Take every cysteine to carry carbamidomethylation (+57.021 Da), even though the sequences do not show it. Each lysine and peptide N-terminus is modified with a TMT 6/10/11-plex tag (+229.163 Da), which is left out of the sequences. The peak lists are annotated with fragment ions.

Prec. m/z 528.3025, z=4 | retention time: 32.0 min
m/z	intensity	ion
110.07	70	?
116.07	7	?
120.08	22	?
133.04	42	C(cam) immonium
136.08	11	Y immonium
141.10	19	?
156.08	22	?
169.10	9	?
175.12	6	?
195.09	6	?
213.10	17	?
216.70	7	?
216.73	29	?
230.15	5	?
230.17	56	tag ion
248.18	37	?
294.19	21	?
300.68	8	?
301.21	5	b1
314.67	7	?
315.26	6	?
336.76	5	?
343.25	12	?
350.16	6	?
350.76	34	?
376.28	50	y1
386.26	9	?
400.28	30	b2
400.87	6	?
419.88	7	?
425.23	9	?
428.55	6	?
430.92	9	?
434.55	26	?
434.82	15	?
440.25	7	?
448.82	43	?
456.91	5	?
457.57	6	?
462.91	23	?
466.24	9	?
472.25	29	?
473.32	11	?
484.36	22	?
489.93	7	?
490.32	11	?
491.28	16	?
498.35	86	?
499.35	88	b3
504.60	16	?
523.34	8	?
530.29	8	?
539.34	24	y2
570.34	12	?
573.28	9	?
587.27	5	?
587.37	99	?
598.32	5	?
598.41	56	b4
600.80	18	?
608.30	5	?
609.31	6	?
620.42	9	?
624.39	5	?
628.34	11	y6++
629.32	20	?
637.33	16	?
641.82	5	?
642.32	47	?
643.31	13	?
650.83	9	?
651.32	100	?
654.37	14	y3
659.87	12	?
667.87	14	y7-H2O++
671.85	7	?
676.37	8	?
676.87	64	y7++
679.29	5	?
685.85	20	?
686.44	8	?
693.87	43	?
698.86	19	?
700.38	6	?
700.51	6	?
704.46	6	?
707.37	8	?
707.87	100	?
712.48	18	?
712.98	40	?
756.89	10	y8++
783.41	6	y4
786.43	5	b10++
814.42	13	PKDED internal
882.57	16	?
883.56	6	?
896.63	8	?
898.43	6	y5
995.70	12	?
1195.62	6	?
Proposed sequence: AVVVCPKDEDYK, probability 99%
PTMs: only the fixed ones | Formula: C86[13C]12H159N18[15N]3O27S | Precursor mass error: +2.9 ppm | Intensity explained: 25% | Taxon: Rattus norvegicus | Measured neutral mass: 2109.181 Da
Further peaks fit a co-eluting peptide: IKPVVPNK (3+), giving y2 490.32, y3 587.37, y4 686.44, b2 700.51, y6 882.57, b4 896.63, b5 995.70

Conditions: The sample was taken from Rattus norvegicus. Conditions of this sample: material: adenohypophysis; multiplexed conditions: negative control and GnRH (gonadorelin) treated. The protease here was trypsin. The instrument was Q Exactive HF, and the fragmentation method was HCD.